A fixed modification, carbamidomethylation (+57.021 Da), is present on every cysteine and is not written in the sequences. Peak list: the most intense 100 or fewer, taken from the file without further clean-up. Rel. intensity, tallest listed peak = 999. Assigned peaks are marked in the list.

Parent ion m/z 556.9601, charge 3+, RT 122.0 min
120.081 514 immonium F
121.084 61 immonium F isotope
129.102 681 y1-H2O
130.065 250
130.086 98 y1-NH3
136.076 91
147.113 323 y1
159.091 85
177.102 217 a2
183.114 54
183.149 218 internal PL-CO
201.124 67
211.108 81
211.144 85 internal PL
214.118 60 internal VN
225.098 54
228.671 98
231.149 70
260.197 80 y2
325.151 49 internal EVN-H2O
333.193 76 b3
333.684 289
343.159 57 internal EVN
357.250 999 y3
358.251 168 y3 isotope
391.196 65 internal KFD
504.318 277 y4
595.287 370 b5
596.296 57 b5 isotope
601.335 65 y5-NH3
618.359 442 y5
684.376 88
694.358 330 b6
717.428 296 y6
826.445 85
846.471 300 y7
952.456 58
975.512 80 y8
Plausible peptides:
  GFKFDVEEVNFPLK - 99%
PTMs: none
Calculated mass: 1667.8559 Da
Error: +1.5 ppm
Bond coverage: 10 of 13
Protein match: Sodium/potassium-transporting ATPase subunit alpha (eat-6, Q27461)

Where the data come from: Source species: Caenorhabditis elegans. Cleaved with trypsin. Setup: Q Exactive HF, HCD.